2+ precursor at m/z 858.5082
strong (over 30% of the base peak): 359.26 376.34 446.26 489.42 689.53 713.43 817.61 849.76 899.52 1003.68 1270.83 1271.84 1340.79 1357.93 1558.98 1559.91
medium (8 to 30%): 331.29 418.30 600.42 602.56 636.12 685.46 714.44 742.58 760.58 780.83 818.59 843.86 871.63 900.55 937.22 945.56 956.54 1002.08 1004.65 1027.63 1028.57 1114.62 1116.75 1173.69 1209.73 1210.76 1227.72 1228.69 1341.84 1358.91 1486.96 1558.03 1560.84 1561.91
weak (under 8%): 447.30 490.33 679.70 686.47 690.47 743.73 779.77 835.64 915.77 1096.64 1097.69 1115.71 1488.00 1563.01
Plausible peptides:
* [TMT6plex]-ESPGLWGASILK[TMT6plex] [99%]
Formula: C74[13C]8H132N16[15N]2O21 | Intensity explained: 83% | Bond coverage: 11 of 11 | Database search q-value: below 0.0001 | From protein: Protein AHNAK2 (AHNAK2, Q8IVF2)
Fragment annotation:
376.34 → y1
489.42 → y2
602.56 → y3
689.53 → y4
760.58 → y5
817.61 → y6
1003.68 → y7
1116.75 → y8
1173.69 → y9
1270.83 → y10
636.12 → y10++
1357.93 → y11
679.70 → y11++
359.26 → b1
446.26 → b2
600.42 → b4
713.43 → b5
899.52 → b6
956.54 → b7
1027.63 → b8
1114.62 → b9
1227.72 → b10
1340.79 → b11
742.58 → y5-H2O
1096.64 → b9-H2O
1209.73 → b10-H2O
331.29 → a1
418.30 → a2
685.46 → a5
849.76 → p-H2O++
447.30 → b2 isotope
490.33 → y2 isotope
690.47 → y4 isotope
714.44 → b5 isotope
743.73 → y5-H2O isotope
818.59 → y6 isotope
900.55 → b6 isotope
1004.65 → y7 isotope
1028.57 → b8 isotope
1097.69 → b9-H2O isotope
1115.71 → b9 isotope
1210.76 → b10-H2O isotope
1228.69 → b10 isotope
1271.84 → y10 isotope
1341.84 → b11 isotope
1358.91 → y11 isotope

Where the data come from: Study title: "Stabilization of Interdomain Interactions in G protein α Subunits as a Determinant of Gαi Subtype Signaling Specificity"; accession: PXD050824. organism=Homo sapiens. The peptides result from digestion with trypsin. For these measurements the instrument was Orbitrap Fusion and fragmentation was done by CID. Expect fragment mass errors of up to 0.5 m/z.